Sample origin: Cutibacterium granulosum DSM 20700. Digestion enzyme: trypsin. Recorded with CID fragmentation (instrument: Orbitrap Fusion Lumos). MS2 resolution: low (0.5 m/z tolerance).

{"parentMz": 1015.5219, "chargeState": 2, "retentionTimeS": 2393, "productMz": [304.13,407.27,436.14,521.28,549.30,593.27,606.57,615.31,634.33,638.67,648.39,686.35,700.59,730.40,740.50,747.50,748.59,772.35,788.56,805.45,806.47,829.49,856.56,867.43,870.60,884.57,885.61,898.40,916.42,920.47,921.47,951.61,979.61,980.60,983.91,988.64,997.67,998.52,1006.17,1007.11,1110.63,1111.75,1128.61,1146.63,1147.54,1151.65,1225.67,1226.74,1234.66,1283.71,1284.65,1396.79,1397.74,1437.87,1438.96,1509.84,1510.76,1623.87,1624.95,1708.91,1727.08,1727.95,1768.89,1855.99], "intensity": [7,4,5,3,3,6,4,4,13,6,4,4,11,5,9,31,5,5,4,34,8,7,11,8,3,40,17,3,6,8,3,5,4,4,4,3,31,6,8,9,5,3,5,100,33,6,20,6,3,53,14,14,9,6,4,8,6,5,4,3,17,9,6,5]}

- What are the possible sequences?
  VVAHNLLHPEDLVSSDER (high)

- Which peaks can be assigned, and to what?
  304.13 y2
593.27 y5
805.45 y7
920.47 y8
1146.63 y10
1283.71 y11
1396.79 y12
1509.84 y13
1623.87 y14
916.42 y16^2+
407.27 b4
521.28 b5
634.33 b6
747.50 b7
884.57 b8
1110.63 b10
1225.67 b11
1437.87 b13
1727.08 b16
1855.99 b17
788.56 y7-NH3
1128.61 y10-H2O
730.40 b7-NH3
867.43 b8-NH3
1708.91 b16-H2O
606.57 a6
856.56 a8
748.59 b7 iso1
806.47 y7 iso1
885.61 b8 iso1
921.47 y8 iso1
1111.75 b10 iso1
1147.54 y10 iso1
1226.74 b11 iso1
1284.65 y11 iso1
1397.74 y12 iso1
1438.96 b13 iso1
1510.76 y13 iso1
1624.95 y14 iso1
1727.95 b16 iso1

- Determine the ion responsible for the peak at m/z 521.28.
  You are looking at b5 at m/z 521.28, which corresponds to the first 5 residues (VVAHN), charge 1+.

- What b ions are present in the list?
  b4, b5, b6, b7, b8, b10, b11, b13, b16 and b17.

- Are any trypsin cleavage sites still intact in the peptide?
  No missed cleavages.